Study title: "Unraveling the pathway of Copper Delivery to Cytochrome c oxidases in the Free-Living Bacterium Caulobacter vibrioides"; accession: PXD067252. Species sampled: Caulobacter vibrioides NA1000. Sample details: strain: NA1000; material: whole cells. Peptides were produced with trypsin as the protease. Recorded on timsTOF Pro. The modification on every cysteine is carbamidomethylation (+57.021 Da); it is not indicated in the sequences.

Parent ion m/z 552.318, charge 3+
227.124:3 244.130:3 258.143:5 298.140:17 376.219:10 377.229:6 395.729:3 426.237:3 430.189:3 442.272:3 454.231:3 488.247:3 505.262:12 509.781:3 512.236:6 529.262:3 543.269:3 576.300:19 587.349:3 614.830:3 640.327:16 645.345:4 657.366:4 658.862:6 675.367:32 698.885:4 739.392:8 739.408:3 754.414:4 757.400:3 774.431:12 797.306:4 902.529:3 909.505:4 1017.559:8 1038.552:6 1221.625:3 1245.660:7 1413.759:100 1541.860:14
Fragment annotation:
mz,ion
1413.759,y13
675.367,y6
576.300,y5
298.140,int PAE
640.327,int PAEVDK
1541.860,y14
774.431,y7
505.262,y4
376.219,y3
1017.559,y9
1245.660,y11
658.862,y12(2+)
512.236,int PAEVD
258.143,y2-NH3
902.529,y8
426.237,int KPAE
244.130,y4-H2O(2+)
614.830,y11-NH3(2+)
Top candidate: IKPAEVDKVVAETQK
ID confidence: 99%
Modified residues: none
Formula: C73H127N19O24
Backbone bonds with an ion: 11 of 14
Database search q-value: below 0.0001
From protein: Probable GTP-binding protein EngB (engB, B8H1E7)
Position in protein: 178-192
Precursor neutral mass: 1653.932 Da
Order taken from the database: E5-V6, T13-K15